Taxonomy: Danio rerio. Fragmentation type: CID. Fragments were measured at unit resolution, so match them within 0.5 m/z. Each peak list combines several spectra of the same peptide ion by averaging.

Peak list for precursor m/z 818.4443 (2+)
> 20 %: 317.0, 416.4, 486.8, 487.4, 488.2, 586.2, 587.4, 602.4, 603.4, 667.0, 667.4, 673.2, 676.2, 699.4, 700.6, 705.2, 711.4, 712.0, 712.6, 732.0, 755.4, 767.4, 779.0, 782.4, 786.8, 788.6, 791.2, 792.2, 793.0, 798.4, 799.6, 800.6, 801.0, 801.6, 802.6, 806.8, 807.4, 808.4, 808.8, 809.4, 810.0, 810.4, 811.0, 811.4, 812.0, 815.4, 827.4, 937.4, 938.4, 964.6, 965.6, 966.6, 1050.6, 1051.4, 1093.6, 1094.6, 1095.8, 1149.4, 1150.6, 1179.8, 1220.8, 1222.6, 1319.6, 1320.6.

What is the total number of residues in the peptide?
15 amino acid residues.

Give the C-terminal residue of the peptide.
R = arginine.

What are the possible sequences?
TLAEQEHQIVAVAAR
Reliability: high

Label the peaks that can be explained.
[(711.4, "y13++"), (964.6, "y9"), (699.4, "y7"), (1093.6, "y10"), (487.4, "y5"), (676.2, "y12++"), (586.2, "y6"), (1094.6, "y10 isotope"), (1220.8, "b11"), (827.4, "y8"), (937.4, "b8"), (317.0, "y3"), (1319.6, "b12"), (416.4, "y4"), (1320.6, "b12 isotope"), (667.0, "y12-H2O++"), (700.6, "y7 isotope"), (1149.4, "b10"), (1050.6, "b9")]

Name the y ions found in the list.
y3, y4, y5, y6, y7, y8, y9, y10, y12 and y13.